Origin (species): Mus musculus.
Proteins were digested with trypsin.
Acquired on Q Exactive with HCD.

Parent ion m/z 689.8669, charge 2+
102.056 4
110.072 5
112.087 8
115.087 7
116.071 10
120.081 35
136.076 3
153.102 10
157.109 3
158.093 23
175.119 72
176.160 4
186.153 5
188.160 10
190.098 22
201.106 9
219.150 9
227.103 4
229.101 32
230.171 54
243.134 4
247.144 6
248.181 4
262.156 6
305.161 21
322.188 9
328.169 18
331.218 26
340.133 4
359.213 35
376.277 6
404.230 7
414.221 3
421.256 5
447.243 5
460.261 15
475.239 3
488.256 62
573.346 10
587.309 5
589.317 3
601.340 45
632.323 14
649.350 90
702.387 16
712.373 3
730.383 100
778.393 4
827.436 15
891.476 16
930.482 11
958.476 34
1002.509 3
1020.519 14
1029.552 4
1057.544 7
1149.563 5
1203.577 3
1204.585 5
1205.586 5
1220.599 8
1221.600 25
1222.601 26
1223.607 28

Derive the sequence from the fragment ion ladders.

The 2+ precursor at m/z 689.8669 corresponds to a neutral mass of 1377.719 Da.

y ladder from the C-terminus, baseline water + proton = 19.018:
y1 175.119: +156.101 = R
y2 322.188: +147.069 = F
y3 421.256: +99.068 = V
y5 649.350: +228.094 = a gap (could be D + L/I, or E + V, or M + P, or N + N, in either order)
y6 778.393: +129.043 = E
y7 891.476: +113.083 = L/I
y8 1020.519: +129.043 = E
From the last y ion up to MH+: 358.21 = E with the terminal +229.16

b series, read from the N-terminus, starting from a proton (1.007):
b1 359.213: +358.206 = E with the terminal +229.16
b2 488.256: +129.043 = E
b3 601.340: +113.084 = L/I
b4 730.383: +129.043 = E
b5 827.436: +97.053 = P
b6 958.476: +131.040 = M
b7 1057.544: +99.068 = V
The gap from the last b ion to the whole peptide (MH+, less water) is 303.17, which corresponds to a gap (could be F + R, in either order)

It matches (tmt)-EELEPMVFR, which is 1377.717 Da by calculation. The steps do not tell L from I, so the letters chosen there are not shown by the ladders.

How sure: very strong, 99%
Assignments:
* 175.119 = y1 +R
* 322.188 = y2 +F
* 421.256 = y3 +V
* 649.350 = y5 +PM
* 778.393 = y6 +E
* 891.476 = y7 +L
* 1020.519 = y8 +E
* 359.213 = b1 +(tmt)-E
* 488.256 = b2 +E
* 601.340 = b3 +L
* 730.383 = b4 +E
* 827.436 = b5 +P
* 958.476 = b6 +M
* 1057.544 = b7 +V
* 157.109 = y1-H2O
* 158.093 = y1-NH3
* 305.161 = y2-NH3
* 404.230 = y3-NH3
* 632.323 = y5-NH3
* 1002.509 = y8-H2O
* 712.373 = b4-H2O
* 331.218 = a1
* 460.261 = a2
* 573.346 = a3
* 702.387 = a4
* 930.482 = a6
* 1029.552 = a7
* 201.106 = int. PM-CO
* 219.150 = int. VF-CO
* 227.103 = int. EP
* 229.101 = int. PM
* 243.134 = int. EL
* 247.144 = int. VF
* 328.169 = int. PMV
* 475.239 = int. PMVF
* 102.056 = imm(E)
* 112.087 = imm(R-NH3)
* 120.081 = imm(F)
* 230.171 = intact tag